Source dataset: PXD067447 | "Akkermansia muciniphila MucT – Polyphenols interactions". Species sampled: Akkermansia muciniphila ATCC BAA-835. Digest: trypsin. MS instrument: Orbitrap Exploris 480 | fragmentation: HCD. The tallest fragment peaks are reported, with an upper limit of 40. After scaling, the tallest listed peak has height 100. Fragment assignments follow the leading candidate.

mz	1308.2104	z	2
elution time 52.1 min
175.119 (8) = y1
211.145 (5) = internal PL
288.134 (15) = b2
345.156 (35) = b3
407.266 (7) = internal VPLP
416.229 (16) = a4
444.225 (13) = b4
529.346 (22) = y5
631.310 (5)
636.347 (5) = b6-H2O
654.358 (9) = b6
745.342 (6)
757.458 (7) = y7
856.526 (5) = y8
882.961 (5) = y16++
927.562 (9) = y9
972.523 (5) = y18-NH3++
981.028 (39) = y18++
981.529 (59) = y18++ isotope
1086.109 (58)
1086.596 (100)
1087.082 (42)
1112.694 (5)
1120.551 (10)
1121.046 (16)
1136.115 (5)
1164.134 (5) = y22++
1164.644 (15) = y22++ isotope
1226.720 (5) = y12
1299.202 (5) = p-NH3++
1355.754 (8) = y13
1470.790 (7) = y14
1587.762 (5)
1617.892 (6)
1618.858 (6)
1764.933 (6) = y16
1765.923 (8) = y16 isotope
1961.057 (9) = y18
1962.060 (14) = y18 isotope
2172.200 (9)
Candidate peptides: {"TWGVPLPVFFDENGKAVLDAALVR via the M+1 peak": "90%"}
Calculated monoisotopic mass: 2613.3955 Da
Matched intensity: 56%
Bond coverage: 13 of 23
Neutral mass: 2614.406 Da (M+1 peak)
Residues whose order the peaks leave open: T1-W2, P5-L6, P7-V8, N13-K15, L18-D19, A20-V23